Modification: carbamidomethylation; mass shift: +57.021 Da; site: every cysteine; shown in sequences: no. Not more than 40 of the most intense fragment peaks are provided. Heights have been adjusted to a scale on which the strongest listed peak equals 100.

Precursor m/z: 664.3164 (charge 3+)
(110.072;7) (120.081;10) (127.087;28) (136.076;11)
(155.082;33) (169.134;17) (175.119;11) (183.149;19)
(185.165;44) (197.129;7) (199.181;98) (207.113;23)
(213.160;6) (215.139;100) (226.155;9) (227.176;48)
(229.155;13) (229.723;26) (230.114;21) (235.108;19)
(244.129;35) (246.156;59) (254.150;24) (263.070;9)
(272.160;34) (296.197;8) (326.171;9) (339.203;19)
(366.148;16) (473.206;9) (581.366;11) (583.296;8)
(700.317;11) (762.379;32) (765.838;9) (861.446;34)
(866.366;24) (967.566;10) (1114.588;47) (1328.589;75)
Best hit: LLSFMAPIDHTAMSDDAR - 0.90
Elemental formula: C85H135N23O28S2
Calculated mass: 1989.9288 Da
Share of listed intensity explained: 37%
Bond coverage: 7 of 17
Protein match: Protein AATF (Aatf, Q9JKX4)
Location: 489-506
Taxon: Mus musculus
Peak identities:
mz,ion
110.072,imm(H)
120.081,imm(F)
175.119,y1
199.181,a2
227.176,b2
246.156,y2
296.197,b3-H2O
326.171,int. PID
366.148,int. SFM
700.317,y13^2
765.838,y14^2
866.366,y8
1328.589,y12

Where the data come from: Sample: Mus musculus. Peptides were generated by digestion with trypsin. MS/MS acquired on Q Exactive HF. Multiply charged fragments may be listed at their singly charged m/z, since the data were charge-deconvoluted.